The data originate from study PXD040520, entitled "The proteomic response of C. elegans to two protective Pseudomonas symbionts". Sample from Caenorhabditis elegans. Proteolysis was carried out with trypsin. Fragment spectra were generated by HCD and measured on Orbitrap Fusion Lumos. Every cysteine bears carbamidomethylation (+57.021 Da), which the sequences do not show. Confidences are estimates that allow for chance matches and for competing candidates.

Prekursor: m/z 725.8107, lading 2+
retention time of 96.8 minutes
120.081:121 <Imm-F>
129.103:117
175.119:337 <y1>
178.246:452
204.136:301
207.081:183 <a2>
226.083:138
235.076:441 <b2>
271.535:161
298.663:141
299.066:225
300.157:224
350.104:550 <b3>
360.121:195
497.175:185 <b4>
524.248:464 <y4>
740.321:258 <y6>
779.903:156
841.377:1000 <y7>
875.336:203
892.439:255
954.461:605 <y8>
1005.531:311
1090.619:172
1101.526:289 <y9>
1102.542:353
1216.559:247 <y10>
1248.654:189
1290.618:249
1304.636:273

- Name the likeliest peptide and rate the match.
  M(ox)SDFLTTDAYDR
Reliability: 99%

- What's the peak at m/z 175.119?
  The signal at m/z 175.119 corresponds to y1, namely the last residue (R), charge 1+.

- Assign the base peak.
  The peak at m/z 841.377 is the ion y7, which here means the last 7 residues (TTDAYDR), charge 1+.

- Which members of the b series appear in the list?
  b2, b3 and b4.